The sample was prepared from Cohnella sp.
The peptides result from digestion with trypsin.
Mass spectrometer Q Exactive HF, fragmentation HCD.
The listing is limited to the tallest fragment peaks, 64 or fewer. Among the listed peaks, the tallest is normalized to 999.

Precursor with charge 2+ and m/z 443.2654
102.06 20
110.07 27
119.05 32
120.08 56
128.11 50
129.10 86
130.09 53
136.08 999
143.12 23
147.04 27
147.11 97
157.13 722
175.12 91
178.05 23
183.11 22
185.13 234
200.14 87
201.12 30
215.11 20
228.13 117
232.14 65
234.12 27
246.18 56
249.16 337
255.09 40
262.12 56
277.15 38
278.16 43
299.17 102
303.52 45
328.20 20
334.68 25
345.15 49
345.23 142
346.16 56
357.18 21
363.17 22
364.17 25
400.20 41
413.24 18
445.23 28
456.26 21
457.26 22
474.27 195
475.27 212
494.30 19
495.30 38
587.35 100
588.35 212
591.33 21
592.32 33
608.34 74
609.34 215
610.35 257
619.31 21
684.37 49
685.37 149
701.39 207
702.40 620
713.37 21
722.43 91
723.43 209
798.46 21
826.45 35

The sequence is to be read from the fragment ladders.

Precursor neutral mass is 884.516 Da (m/z 443.2654, charge state 2+).

We read the y series from the C-terminus, starting from water plus a proton (19.018):
y1 175.12: +156.10 = R
y2 232.14: +57.02 = G
y3 345.23: +113.09 = L/I
y4 474.27: +129.04 = E
y5 587.35: +113.08 = L/I
y6 701.39: +114.04 = N
Taking the last y ion from MH+ leaves 184.13 = a gap, perhaps A + L/I

b series, read from the N-terminus, starting from a proton (1.007):
b2 185.13: +184.12 = a gap, perhaps A + L/I
b3 299.17: +114.04 = N

Reading, N- to C-terminus: [gap 184.12]NLELGR (unresolved stretches are given as masses). Each L may be isoleucine.

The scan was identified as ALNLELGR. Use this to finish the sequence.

184.12 Da is AL, whose residues add up to 184.121.
The peptide's calculated mass is 884.508 Da.

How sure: confident
Fragment matches:
175.12	y1+ +R
232.14	y2+ +G
345.23	y3+ +L
474.27	y4+ +E
587.35	y5+ +L
701.39	y6+ +N
185.13	b2+ +AL
299.17	b3+ +N
215.11	y2-NH3+
328.20	y3-NH3+
456.26	y4-H2O+
684.37	y6-NH3+
157.13	a2+
357.18	int(NLE)
413.24	int(LELG)
102.06	imm(E)